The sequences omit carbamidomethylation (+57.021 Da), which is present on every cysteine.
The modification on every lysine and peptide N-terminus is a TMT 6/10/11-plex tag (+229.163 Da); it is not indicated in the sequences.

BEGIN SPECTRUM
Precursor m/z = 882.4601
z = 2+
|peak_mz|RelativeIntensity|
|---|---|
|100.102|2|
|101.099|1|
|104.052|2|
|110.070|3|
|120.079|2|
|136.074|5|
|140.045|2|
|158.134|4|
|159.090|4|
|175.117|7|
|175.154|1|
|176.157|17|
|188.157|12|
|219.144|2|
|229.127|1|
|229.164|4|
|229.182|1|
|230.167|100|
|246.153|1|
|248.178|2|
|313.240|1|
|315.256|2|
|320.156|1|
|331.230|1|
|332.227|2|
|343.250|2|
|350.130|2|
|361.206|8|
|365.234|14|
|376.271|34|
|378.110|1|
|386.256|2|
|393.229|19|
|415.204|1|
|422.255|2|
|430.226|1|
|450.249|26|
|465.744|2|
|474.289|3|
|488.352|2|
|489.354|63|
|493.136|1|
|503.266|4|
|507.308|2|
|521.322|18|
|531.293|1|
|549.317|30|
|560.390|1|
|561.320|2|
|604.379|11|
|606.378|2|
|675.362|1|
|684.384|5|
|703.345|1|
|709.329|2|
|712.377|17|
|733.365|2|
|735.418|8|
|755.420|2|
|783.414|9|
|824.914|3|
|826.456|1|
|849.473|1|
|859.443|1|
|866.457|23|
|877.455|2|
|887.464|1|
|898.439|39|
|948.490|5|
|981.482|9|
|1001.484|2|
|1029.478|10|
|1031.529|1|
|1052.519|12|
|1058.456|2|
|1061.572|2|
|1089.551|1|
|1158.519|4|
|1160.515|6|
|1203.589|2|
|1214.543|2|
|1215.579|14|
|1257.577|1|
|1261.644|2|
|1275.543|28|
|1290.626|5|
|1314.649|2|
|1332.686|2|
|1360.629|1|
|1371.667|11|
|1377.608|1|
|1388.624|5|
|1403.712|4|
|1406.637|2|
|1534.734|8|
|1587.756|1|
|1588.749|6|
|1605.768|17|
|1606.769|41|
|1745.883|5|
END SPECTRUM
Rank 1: YGVYADMMDLK (confidence 0.99)
PTMs: only the fixed ones
Elemental formula: C74[13C]8H128N14[15N]2O22S2
Monoisotopic mass: 1762.9040 Da
Backbone bonds with an ion: 10 of 10
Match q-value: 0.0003
Order not fixed by the main ion series: none
Fragment ions: 376.271 is y1, 489.354 is y2, 604.379 is y3, 735.418 is y4, 866.457 is y5, 981.482 is y6, 1052.519 is y7, 1215.579 is y8, 1314.649 is y9, 1371.667 is y10, 393.229 is b1, 450.249 is b2, 549.317 is b3, 712.377 is b4, 783.414 is b5, 898.439 is b6, 1029.478 is b7, 1160.515 is b8, 1275.543 is b9, 1388.624 is b10, 365.234 is a1, 422.255 is a2, 521.322 is a3, 684.384 is a4, 755.420 is a5, 1001.484 is a7, 1360.629 is a10, 320.156 is int(GVY), 350.130 is int(YAD), 378.110 is int(DMM), 493.136 is int(DMMD), 104.052 is imm. M, 136.074 is imm. Y, 230.167 is cleaved tag

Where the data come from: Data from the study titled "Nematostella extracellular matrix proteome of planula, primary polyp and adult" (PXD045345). Sample source (organism): Nematostella vectensis. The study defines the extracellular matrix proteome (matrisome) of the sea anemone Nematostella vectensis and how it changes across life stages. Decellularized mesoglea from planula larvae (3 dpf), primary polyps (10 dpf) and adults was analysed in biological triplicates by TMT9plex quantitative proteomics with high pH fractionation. Experimental condition: material: decellularized mesoglea (extracellular matrix). Digestion of the proteins employed trypsin. Measurements were performed with Q Exactive as the instrument.